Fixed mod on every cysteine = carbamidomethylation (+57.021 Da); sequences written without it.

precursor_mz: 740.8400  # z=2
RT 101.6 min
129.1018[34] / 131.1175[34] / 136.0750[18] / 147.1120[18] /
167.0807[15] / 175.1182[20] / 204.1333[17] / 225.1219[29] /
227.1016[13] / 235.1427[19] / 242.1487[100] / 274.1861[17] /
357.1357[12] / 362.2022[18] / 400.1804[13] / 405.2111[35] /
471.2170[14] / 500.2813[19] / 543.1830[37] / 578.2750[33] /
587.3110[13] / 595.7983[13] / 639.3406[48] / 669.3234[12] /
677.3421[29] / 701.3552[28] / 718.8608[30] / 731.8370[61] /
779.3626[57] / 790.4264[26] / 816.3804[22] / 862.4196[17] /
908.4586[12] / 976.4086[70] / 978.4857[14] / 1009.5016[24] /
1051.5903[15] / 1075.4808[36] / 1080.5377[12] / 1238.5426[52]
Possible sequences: {"LQYVCDNSPEVR isolated at M+1": 0.90}
Modified residues: only the fixed ones
Chemical formula: C62H98N18O22S
Monoisotopic mass: 1478.6824 Da
Backbone bonds with an ion: 9 of 11
Neutral mass: 1479.665 Da (M+1 peak)
Order not shown by the fragments: L1-Q2, P9-E10
Marked peaks:
175.1182  y1
274.1861  y2
500.2813  y4
587.3110  y5
701.3552  y6
816.3804  y7
976.4086  y8
1075.4808  y9
1238.5426  y10
242.1487  b2
405.2111  b3
400.1804  y7-NH3++
225.1219  b2-NH3
731.8370  precursor-NH3++
227.1016  int. PE
136.0750  Imm-Y

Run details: Sample origin: Homo sapiens. Conditions of this sample: material: glioblastoma cell line cells. Fragmented using HCD.